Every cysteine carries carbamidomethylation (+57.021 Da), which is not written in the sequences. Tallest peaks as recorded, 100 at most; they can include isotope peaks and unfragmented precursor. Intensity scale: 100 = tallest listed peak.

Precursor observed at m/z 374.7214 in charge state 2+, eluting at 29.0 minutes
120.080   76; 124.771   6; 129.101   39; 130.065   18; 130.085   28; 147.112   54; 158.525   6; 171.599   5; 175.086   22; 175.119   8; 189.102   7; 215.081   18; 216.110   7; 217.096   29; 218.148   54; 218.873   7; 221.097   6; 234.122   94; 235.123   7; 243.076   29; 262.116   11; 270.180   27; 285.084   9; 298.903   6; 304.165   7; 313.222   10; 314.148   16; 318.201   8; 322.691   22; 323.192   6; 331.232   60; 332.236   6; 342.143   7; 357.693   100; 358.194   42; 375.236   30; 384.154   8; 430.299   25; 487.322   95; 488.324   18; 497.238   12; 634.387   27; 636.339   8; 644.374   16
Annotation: 120.080 (Imm-F); 129.101 (y1-H2O); 130.085 (y1-NH3); 147.112 (y1); 218.148 (y2); 234.122 (a2); 235.123 (a2 iso1); 262.116 (b2); 270.180 (int. GVL); 304.165 (int. FGV); 313.222 (y3-H2O); 331.232 (y3); 332.236 (y3 iso1); 430.299 (y4); 487.322 (y5); 488.324 (y5 iso1); 634.387 (y6)
Peptide candidates: {"NFGVLAK": "99%"}
Modifications: none
Formula: C35H57N9O9
Precursor mass error: +0.4 ppm
Protein match: SNU (Yeast Small NUclear ribonucleoprotein associated) homolog (snu-66, O01524)
Neutral mass: 747.428 Da

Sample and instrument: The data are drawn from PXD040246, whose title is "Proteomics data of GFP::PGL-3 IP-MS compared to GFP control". In terms of species, the sample is from Caenorhabditis elegans. Sample details: material: embryos; treatment: heat stress (26 °C); extract: GFP-Trap immunoprecipitation. Proteolytic enzyme: trypsin. The peptide ions were fragmented by HCD; the mass spectrometer was Orbitrap Exploris 480.